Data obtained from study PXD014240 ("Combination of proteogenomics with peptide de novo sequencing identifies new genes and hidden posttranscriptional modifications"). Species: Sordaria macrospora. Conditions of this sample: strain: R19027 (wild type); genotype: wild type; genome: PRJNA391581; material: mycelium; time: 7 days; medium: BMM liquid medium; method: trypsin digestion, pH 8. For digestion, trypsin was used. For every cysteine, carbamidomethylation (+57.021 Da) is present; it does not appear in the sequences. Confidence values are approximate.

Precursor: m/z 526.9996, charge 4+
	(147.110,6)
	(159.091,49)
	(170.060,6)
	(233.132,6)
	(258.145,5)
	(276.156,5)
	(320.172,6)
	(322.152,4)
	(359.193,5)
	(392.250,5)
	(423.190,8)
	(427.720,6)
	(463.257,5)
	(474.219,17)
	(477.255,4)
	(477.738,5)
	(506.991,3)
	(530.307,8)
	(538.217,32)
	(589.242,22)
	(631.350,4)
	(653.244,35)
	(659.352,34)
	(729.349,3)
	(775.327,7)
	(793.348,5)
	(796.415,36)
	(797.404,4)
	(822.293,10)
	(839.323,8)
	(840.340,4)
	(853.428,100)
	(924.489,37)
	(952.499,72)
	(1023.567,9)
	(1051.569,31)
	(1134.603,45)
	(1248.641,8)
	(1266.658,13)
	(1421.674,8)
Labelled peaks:
mz,ion
147.110,y1+
159.091,W immonium
258.145,y2-H2O+
276.156,y2+
320.172,b2+
359.193,y3-CH4SO+
423.190,y3+
474.219,y4-CH4SO+
530.307,b4+
538.217,y4+
589.242,y5-CH4SO+
653.244,y5+
659.352,b5+
775.327,y6-CH4SO+
796.415,b6+
822.293,y6-NH3+
839.323,y6+
853.428,b7+
952.499,b8+
1023.567,a9+
1051.569,b9+
1134.603,b10-H2O+
1248.641,b11-H2O+
1266.658,b11+
Best candidate: RYPIEHGVVTNWDDM(ox)EK (0.99)
Modified residues: oxidation on M15
Calculated mass: 2103.9684 Da
Mass error: +0.4 ppm
Bond coverage: 13 of 16
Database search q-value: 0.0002
From protein: Actin (SMACR_04416, A0A8S8ZT67)
Protein's organism: Sordaria macrospora
Measured neutral mass: 2103.969 Da
Residues the ladder does not order: R1-Y2, P3-I4, T10-N11